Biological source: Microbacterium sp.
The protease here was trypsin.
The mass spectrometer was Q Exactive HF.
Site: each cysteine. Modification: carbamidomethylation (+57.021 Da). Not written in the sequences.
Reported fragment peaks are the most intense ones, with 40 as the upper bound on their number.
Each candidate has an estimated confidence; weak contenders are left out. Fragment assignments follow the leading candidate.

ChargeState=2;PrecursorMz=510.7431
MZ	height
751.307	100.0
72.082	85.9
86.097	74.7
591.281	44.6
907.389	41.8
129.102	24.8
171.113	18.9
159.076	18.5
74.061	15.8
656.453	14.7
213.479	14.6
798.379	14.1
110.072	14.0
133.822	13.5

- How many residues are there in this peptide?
  Its length is 9 residues.

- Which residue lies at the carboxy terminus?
  R = arginine.

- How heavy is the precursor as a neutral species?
  Neutral mass = 2 × (m/z − 1.00728) = 1019.472 Da.

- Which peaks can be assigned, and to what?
  y5 591.281, y6 +C 751.307, y8 +GV 907.389, b2 +LG 171.113, immonium V 72.082, immonium L/I 86.097

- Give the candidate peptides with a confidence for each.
  LGVCESEAR
Confidence: 99%

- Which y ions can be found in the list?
  y5, y6 and y8.

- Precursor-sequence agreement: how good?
  +1.0 ppm, based on a calculated m/z of 510.7426.

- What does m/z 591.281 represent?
  That's y5 at m/z 591.281, in other words the last 5 residues (ESEAR), charge 1+.